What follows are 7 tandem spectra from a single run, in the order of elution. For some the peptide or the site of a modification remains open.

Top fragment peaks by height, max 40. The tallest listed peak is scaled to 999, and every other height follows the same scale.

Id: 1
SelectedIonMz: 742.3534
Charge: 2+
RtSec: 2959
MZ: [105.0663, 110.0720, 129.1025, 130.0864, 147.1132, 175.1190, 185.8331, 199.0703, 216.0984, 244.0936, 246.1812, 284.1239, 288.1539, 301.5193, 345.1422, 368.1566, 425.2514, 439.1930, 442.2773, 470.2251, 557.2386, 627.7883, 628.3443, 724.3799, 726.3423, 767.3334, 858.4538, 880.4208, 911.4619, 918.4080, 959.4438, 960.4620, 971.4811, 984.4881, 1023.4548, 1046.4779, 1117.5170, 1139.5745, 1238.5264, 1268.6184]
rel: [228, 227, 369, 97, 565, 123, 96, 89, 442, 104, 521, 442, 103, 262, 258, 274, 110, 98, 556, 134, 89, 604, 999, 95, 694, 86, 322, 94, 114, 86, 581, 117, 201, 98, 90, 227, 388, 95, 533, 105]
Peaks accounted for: y1 at 147.1132 | b10 at 1238.5264 | y2 at 246.1812 | b2 at 216.0984 | y1-18 at 129.1025 | b3 at 345.1422 | imm. H at 110.0720 | y7 at 911.4619 | y10 at 1268.6184 | y1-17 at 130.0864 | y9 at 1139.5745 | b7 at 880.4208 | b2-17 at 199.0703 | b6 at 767.3334
Top candidate: SQEVEH[Carbamidomethyl]LNEDVK (prob. 0.75); else anything else (prob. 0.25)

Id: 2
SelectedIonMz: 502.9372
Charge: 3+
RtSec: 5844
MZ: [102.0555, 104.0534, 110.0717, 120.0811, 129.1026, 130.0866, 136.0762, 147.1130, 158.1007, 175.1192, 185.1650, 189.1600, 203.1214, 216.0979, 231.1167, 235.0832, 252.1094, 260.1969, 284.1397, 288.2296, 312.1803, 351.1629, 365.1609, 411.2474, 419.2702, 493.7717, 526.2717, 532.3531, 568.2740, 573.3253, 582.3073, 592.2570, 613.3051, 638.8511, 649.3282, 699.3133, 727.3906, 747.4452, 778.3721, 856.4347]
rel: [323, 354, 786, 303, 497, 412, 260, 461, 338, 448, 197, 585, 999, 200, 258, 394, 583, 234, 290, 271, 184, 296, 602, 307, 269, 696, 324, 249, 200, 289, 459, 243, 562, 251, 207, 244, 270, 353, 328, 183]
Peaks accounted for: a2 at 203.1214 | y1-18 at 129.1026 | y1 at 147.1130 | y11(2+) at 582.3073 | y1-17 at 130.0866 | imm. M at 104.0534 | imm. F at 120.0811 | y5 at 573.3253 | b2 at 231.1167 | y12(2+) at 638.8511 | y2 at 260.1969
Top candidate: MVISGGNFKPDTLK (prob. 0.90)
Modified residues: none
Bond coverage: 5 of 13

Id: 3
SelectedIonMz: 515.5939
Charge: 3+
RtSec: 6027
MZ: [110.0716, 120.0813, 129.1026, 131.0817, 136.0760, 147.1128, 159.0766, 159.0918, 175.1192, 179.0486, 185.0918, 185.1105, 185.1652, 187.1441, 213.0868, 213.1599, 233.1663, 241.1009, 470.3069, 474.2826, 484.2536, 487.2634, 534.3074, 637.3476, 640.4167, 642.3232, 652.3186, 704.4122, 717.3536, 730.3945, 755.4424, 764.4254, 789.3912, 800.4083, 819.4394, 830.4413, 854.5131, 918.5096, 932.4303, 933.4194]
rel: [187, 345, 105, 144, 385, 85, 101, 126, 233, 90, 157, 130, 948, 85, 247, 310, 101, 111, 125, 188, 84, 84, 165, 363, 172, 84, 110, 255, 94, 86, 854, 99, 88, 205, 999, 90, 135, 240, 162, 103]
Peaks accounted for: imm. Y at 136.0760 | y1 at 175.1192 | imm. H at 110.0716 | imm. W at 159.0918 | y6 at 717.3536 | y7 at 830.4413 | y4 at 487.2634 | y8(2+) at 484.2536
Top candidate: INYWHLETPSQR at M+1 (prob. 0.85); else anything else (prob. 0.15)
Modified residues: none
Bond coverage: 5 of 11

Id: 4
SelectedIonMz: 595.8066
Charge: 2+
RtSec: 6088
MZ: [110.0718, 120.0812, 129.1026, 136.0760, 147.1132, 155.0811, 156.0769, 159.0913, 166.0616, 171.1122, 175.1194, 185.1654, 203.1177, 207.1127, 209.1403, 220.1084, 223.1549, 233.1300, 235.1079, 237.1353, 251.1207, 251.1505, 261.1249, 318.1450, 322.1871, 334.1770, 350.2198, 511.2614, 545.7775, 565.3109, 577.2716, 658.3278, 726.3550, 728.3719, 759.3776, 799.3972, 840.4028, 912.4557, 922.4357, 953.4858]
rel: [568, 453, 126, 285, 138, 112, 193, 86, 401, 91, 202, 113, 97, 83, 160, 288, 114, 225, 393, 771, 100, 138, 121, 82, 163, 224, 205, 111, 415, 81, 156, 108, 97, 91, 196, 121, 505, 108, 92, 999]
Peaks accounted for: y7 at 953.4858 | b2 at 237.1353 | imm. H at 110.0718 | y6 at 840.4028 | imm. F at 120.0812 | y8(2+) at 545.7775 | b3 at 350.2198 | y1 at 175.1194 | y2 at 322.1871 | a2 at 209.1403 | internal HL at 251.1505 | internal HL-28 at 223.1549 | y5 at 726.3550
Top candidate: VHLNFQEFR at M+1 (prob. 0.90)
Modified residues: none
Bond coverage: 6 of 8
Organism: Gallus gallus

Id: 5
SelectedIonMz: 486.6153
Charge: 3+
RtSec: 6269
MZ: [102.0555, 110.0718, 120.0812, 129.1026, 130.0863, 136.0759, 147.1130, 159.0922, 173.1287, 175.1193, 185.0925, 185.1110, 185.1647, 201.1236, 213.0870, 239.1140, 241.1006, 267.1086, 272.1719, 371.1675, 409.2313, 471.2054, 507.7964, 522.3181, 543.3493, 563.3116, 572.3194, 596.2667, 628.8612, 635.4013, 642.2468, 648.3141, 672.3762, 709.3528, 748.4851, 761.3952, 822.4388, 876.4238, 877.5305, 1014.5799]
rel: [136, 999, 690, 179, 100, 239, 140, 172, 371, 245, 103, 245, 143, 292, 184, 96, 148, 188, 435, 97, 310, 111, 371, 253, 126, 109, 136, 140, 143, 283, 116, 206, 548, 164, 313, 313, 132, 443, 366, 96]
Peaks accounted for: imm. H at 110.0718 | y11(2+) at 672.3762 | y2 at 272.1719 | a2 at 173.1287 | y8(2+) at 507.7964 | y7 at 877.5305 | y6 at 748.4851 | y3 at 409.2313 | b2 at 201.1236 | y5 at 635.4013 | y4 at 522.3181 | y1 at 175.1193 | internal EH at 267.1086 | b6 at 709.3528 | y10(2+) at 628.8612 | y9(2+) at 572.3194 | imm. E at 102.0555 | b7 at 822.4388 | y9-18(2+) at 563.3116 | internal EH-28 at 239.1140 | y8 at 1014.5799
Top candidate: ISLEHEILLHPR at M+1 (prob. 0.99)
Modified residues: none
Bond coverage: 11 of 11

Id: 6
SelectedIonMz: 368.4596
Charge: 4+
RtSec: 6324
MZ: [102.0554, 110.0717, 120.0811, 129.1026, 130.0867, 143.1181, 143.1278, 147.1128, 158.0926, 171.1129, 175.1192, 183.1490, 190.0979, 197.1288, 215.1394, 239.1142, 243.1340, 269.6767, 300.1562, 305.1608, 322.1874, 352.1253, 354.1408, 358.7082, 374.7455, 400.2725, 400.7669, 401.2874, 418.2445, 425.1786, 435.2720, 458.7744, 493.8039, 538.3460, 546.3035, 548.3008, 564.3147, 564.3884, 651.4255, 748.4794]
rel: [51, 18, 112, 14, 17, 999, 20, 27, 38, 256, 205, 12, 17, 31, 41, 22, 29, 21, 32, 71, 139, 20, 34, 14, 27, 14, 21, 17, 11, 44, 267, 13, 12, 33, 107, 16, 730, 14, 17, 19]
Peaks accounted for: y1 at 175.1192 | b4 at 425.1786 | y1-17 at 158.0926 | b3 at 354.1408 | y4 at 538.3460 | y6(2+) at 374.7455 | b2 at 239.1142 | y4(2+) at 269.6767 | y6 at 748.4794 | imm. H at 110.0717 | y3 at 401.2874 | y5 at 651.4255 | y8-17(2+) at 458.7744
Top candidate: THDALNAPLHILR (prob. 0.90)
Modified residues: none
Bond coverage: 8 of 12

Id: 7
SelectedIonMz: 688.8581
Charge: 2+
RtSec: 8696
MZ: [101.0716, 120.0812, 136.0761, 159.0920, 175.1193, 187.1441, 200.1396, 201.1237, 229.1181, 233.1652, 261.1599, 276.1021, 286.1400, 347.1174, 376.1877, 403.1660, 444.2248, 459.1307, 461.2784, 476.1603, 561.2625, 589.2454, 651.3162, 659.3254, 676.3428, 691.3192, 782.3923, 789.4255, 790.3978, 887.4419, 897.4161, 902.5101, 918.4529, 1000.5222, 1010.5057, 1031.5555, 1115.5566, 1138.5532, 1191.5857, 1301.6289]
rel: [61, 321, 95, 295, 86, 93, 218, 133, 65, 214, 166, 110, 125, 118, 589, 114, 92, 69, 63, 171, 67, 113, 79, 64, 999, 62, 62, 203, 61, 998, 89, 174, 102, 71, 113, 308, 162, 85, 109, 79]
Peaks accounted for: y7 at 887.4419 | b3 at 376.1877 | imm. F at 120.0812 | a2 at 233.1652 | b2 at 261.1599 | y9 at 1115.5566 | internal EC[Carbamidomethyl]I at 403.1660 | y7(2+) at 444.2248 | y1 at 175.1193 | y8 at 1000.5222 | y5 at 691.3192
Top candidate: LFDIPVNEC[Carbamidomethyl]IR at M+1 (prob. 0.99)
Modified residues: carbamidomethylation on C9
Bond coverage: 5 of 10

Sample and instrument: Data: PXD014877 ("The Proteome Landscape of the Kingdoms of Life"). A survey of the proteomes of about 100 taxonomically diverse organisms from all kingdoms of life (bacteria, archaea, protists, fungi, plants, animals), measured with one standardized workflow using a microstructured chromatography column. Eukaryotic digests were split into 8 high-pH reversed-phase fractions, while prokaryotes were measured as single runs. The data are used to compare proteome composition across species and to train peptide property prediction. Experimental condition: organism: Gallus gallus; fraction: high-pH fraction 7. Digested with trypsin. Instrument: Q Exactive (fragmentation by HCD).